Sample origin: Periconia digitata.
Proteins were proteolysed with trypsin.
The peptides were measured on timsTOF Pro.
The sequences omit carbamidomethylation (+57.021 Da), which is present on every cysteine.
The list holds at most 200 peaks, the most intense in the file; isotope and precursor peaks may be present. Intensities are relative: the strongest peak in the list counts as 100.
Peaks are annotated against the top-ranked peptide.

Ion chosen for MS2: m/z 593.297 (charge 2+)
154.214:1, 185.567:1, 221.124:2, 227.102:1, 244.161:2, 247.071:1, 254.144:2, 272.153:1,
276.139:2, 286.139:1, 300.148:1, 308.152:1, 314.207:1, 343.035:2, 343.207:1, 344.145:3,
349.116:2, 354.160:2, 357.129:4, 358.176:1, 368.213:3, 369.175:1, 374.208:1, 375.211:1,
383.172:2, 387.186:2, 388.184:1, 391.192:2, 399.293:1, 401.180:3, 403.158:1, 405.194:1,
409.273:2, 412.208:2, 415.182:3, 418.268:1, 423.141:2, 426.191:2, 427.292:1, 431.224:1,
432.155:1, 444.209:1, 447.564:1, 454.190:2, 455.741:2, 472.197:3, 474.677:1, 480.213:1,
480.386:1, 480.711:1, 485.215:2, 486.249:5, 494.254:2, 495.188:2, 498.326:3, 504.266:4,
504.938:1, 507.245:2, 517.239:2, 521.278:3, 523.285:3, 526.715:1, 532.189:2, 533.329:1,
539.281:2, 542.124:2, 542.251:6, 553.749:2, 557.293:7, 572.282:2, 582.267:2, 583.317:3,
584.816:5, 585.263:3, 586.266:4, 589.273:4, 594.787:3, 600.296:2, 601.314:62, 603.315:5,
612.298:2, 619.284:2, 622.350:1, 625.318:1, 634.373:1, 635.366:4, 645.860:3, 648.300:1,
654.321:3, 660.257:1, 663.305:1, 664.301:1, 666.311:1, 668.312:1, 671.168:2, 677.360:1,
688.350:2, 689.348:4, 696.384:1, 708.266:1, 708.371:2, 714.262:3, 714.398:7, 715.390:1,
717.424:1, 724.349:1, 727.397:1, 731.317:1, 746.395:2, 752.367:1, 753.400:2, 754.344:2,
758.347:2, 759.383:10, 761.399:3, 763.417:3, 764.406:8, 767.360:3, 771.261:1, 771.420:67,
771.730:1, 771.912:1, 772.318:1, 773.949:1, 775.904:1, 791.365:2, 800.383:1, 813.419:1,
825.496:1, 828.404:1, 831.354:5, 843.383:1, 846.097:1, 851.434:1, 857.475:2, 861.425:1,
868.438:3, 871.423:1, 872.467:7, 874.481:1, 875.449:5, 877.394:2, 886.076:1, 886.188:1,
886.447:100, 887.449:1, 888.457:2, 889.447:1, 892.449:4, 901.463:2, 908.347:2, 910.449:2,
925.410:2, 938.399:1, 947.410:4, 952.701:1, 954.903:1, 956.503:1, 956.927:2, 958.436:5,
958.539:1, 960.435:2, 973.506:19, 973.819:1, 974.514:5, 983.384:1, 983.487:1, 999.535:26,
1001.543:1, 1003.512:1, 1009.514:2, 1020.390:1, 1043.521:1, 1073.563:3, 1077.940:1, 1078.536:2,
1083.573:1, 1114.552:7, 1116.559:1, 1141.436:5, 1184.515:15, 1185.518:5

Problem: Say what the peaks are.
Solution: y3 +EEK 405.194 | y4 +V 504.266 | y5 +P 601.314 | y6 +L 714.398 | y7 +G 771.420 | y8 +D 886.447 | y9 +I 999.535 | y10 +D 1114.552 | b3 +ADI 300.148 | b4 +D 415.182 | b5 +G 472.197 | b9 910.449 | y3-H2O 387.186 | y4-H2O 486.249 | y5-H2O 583.317 | y6-H2O 696.384 | y7-H2O 753.400 | y8-H2O 868.438 | b5-H2O 454.190 | b9-H2O 892.449 | a5 444.209 | int IDG 286.139 | int DID 344.145 | y8 isotope 887.449

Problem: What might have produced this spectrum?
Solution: ADIDGLPVEEK, 99%

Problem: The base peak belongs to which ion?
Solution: At m/z 886.447 the ion is y8, which denotes the last 8 residues (DGLPVEEK), charge 1+.

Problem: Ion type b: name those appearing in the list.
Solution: b3, b4, b5 and b9.

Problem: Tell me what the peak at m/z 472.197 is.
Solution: Ion: b5. m/z: 472.197. Corresponds to the first 5 residues (ADIDG), charge 1+.